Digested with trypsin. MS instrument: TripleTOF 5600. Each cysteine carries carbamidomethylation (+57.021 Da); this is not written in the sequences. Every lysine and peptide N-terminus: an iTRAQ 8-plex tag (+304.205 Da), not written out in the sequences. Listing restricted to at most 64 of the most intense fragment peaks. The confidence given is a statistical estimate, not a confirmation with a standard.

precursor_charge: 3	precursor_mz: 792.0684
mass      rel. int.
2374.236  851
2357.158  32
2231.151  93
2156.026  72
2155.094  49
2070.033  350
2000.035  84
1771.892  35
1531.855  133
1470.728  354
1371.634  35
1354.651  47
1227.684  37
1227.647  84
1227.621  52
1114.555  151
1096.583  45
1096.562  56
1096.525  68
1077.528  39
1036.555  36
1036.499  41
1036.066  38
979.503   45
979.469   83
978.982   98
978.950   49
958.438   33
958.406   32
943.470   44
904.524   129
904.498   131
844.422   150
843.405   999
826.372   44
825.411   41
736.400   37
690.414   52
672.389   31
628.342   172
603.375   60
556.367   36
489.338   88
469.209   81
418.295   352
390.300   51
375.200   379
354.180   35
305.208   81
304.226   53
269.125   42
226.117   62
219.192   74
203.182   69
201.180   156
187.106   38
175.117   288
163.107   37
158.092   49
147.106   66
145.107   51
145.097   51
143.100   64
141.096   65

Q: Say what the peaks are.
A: 175.117 = y1, 375.200 = y3, 843.405 = y7, 958.438 = y8, 1227.621 = y10, 1371.634 = y12, 1470.728 = y13, 1771.892 = y16, 943.470 = y17^2, 978.982 = y18^2, 418.295 = b1, 489.338 = b2, 603.375 = b3, 690.414 = b4, 904.498 = b6, 1531.855 = b12, 2000.035 = b16, 1036.066 = b17^2, 158.092 = y1-NH3, 826.372 = y7-NH3, 1096.525 = y9-H2O, 1354.651 = y12-NH3, 672.389 = b4-H2O, 390.300 = a1, 2374.236 = prec, 354.180 = internal PQQ, 469.209 = internal DPQQ

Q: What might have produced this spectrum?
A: LANSVDVGSLRDPQQDAER (prob. 99%)